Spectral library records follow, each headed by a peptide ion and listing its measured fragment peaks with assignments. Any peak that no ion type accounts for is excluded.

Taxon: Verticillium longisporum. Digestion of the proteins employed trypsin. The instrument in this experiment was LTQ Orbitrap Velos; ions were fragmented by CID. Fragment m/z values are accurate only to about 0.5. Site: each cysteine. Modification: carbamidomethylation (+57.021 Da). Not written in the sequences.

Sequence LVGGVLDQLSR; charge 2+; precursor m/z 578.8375
    213.14 / 9 (b2)
    262.21 / 10 (y2)
    327.23 / 8 (b4)
    375.38 / 6 (y3)
    398.33 / 9 (a5)
    426.13 / 17 (b5)
    472.91 / 13 (y9^2)
    503.37 / 13 (y4)
    521.52 / 2 (b6-H2O)
    522.41 / 9 (y10^2)
    539.20 / 11 (b6)
    618.45 / 31 (y5)
    731.59 / 65 (y6)
    782.37 / 2 (b8)
    830.59 / 7 (y7)
    878.53 / 10 (b9-NH3)
    879.56 / 6 (b9-NH3 iso1)
    887.51 / 9 (y8)
    944.59 / 100 (y9)
    982.48 / 6 (b10)
Confidence: 0.99

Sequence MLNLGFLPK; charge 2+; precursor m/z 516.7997
    217.32 / 26 (a2)
    226.23 / 10 (y2-H2O)
    245.26 / 27 (b2)
    357.46 / 17 (y3)
    359.24 / 20 (b3)
    455.19 / 12 (b4-NH3)
    456.27 / 4 (b4-NH3 iso1)
    508.17 / 64 (p-H2O^2)
    529.22 / 6 (b5)
    561.43 / 35 (y5)
    562.29 / 7 (y5 iso1)
    674.41 / 21 (y6)
    772.46 / 17 (b7-NH3)
    773.29 / 7 (b7-NH3 iso1)
    788.45 / 100 (y7)
    901.51 / 7 (y8)
Confidence: 0.99